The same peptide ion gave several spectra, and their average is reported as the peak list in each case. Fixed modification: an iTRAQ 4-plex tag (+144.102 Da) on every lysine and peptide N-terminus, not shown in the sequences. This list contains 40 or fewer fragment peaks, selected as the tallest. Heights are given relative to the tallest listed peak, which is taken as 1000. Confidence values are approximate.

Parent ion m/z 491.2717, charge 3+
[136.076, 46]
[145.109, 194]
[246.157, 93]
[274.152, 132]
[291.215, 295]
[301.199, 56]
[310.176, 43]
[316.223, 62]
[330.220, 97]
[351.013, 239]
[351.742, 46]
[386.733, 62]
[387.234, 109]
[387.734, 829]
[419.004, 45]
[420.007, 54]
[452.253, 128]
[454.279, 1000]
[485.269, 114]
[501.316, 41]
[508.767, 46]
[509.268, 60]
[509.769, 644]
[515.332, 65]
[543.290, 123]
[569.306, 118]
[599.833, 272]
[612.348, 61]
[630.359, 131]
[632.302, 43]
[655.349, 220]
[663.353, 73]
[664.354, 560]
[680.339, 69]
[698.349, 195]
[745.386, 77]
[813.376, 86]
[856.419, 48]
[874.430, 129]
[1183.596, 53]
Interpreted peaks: 291.215 y1; 454.279 y2; 569.306 y3; 698.349 y4; 813.376 y5; 543.290 y6^2+; 599.833 y7^2+; 274.152 b1; 387.234 b2; 330.220 b3^2+; 387.734 b4^2+; 452.253 b5^2+; 509.769 b6^2+; 680.339 y4-H2O; 246.157 a1; 485.269 precursor-H2O^3+; 501.316 int. LKD; 630.359 int. LKDE; 632.302 int. KDED; 136.076 Imm-Y; 145.109 whole tag
Match: ELKDEDYK
Confidence: very strong, 99%
Other contenders: nothing close
Mods: only the fixed ones; Calculated monoisotopic mass: 1470.7931 Da; Residues whose order the peaks leave open: none

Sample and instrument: Source organism: Plasmodium falciparum. The fragments were produced by HCD.